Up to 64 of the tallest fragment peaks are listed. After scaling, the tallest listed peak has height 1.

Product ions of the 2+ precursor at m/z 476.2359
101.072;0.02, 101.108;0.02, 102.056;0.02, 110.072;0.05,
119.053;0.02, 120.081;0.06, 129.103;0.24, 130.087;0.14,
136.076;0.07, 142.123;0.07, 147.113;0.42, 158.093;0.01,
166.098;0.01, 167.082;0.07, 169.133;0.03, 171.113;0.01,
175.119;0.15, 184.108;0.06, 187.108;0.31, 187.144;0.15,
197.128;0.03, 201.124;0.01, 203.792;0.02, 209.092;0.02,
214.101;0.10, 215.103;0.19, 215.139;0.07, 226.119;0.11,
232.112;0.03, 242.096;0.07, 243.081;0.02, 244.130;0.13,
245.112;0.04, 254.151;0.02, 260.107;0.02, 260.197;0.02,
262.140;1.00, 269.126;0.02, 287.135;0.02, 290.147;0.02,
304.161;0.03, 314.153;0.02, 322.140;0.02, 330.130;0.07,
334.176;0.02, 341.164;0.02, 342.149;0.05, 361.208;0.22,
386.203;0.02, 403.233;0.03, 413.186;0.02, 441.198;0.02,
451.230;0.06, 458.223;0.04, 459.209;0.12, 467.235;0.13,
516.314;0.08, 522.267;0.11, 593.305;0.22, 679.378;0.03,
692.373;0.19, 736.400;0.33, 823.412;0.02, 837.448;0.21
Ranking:
- QMVAAFER (fairly high)
Calculated monoisotopic mass: 950.4644 Da
Precursor error: -7.5 ppm
Intensity explained: 22%
Residues the ladder does not order: none
Peak labels: 175.119 -> y1, 304.161 -> y2, 451.230 -> y3, 522.267 -> y4, 593.305 -> y5, 692.373 -> y6, 823.412 -> y7, 260.107 -> b2, 158.093 -> y1-NH3, 287.135 -> y2-NH3, 242.096 -> b2-H2O, 243.081 -> b2-NH3, 341.164 -> b3-H2O, 342.149 -> b3-NH3, 413.186 -> b4-NH3, 101.072 -> a1, 232.112 -> a2, 467.235 -> precursor-H2O++, 102.056 -> E immonium, 120.081 -> F immonium
Another precursor seems to contribute: ITGYIVER [z=2] - 215.139 -> b2, 403.233 -> y3, 516.314 -> y4, 679.378 -> y5, 736.400 -> y6, 837.448 -> y7

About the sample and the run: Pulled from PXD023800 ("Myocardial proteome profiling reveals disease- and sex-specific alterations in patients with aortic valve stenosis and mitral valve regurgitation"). Organism of origin: Homo sapiens. Sample details: run type: pooled QC; method: Q Exactive HF-X, label-free data-dependent acquisition, unfractionated. Digestion of the proteins employed trypsin. Fragmentation type: HCD.